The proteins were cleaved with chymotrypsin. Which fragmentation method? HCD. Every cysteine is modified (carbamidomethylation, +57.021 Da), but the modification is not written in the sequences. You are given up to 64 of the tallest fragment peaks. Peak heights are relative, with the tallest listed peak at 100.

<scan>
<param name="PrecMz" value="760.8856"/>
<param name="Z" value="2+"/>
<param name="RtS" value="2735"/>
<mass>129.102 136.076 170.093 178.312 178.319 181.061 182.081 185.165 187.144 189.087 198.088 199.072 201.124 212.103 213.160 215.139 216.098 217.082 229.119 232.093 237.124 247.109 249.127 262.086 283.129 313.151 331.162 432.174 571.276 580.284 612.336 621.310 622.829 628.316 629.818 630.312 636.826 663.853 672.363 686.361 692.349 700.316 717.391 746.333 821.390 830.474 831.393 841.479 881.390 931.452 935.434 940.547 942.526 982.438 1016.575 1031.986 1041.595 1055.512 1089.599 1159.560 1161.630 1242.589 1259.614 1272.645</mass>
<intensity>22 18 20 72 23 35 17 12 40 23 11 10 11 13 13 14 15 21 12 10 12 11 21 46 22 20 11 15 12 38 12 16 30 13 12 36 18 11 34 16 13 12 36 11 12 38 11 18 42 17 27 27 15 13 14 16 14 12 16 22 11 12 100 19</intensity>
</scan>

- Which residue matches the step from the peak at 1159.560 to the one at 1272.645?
  Gap of 113.085 observed, consistent with residue mass 113.084 for leucine or isoleucine (L/I).

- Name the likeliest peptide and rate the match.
  DTNTGKEGKLDIVM (secure, 99%)

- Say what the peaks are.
  580.284 b11 2+
189.087 a2
1159.560 b11
217.082 b2
249.127 y2
1272.645 b12
636.826 b12 2+
931.452 b9
686.361 b13 2+
1089.599 y10
432.174 b4
628.316 b12-NH3 2+
571.276 b11-H2O 2+
746.333 b7
199.072 b2-H2O

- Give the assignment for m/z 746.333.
  That peak, m/z 746.333, is b7: the first 7 residues (DTNTGKE), charge 1+.

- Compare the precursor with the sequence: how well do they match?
  Expected m/z 760.8849; deviation +0.9 ppm.